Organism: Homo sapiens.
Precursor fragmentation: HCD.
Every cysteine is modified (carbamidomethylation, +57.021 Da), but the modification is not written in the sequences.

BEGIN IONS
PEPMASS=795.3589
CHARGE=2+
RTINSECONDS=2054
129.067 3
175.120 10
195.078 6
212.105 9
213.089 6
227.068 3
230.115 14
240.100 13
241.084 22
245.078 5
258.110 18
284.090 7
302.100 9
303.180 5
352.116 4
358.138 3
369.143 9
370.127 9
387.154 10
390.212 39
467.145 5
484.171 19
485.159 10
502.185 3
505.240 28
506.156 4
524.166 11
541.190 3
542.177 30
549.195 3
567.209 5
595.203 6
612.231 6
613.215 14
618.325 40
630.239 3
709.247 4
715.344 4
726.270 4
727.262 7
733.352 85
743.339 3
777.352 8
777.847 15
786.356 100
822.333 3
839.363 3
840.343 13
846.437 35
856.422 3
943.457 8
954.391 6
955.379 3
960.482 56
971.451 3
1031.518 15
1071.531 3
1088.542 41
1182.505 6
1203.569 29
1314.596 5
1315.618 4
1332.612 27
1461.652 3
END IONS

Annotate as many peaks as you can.
y1 = 175.120; y2 = 303.180; y3 = 390.212; y4 = 505.240; y5 = 618.325; y6 = 733.352; y7 = 846.437; y8 = 960.482; y9 = 1031.518; y10 = 1088.542; y11 = 1203.569; y12 = 1332.612; y13 = 1461.652; b2 = 258.110; b3 = 387.154; b4 = 502.185; b6 = 630.239; y6-H2O = 715.344; y8-NH3 = 943.457; y12-H2O = 1314.596; b2-H2O = 240.100; b2-NH3 = 241.084; b3-H2O = 369.143; b3-NH3 = 370.127; b4-H2O = 484.171; b4-NH3 = 485.159; b5-H2O = 541.190; b5-NH3 = 542.177; b6-H2O = 612.231; b6-NH3 = 613.215; b7-H2O = 726.270; b7-NH3 = 727.262; b8-H2O = 839.363; b8-NH3 = 840.343; b9-H2O = 954.391; b9-NH3 = 955.379; b11-H2O = 1182.505; a2 = 230.115; precursor-H2O²⁺ = 786.356; int(GA) = 129.067; int(ED-H2O) = 227.068; int(ED) = 245.078; int(EDG-H2O) = 284.090; int(EDG) = 302.100; int(DGAN) = 358.138

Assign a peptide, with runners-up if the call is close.
- QEEDGANIDLDSQR: secure

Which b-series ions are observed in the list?
b2, b3, b4 and b6.

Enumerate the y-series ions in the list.
y1, y2, y3, y4, y5, y6, y7, y8, y9, y10, y11, y12 and y13.

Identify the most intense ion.
The peak at m/z 786.356 belongs to precursor-H2O²⁺, i.e. the whole peptide after loss of water.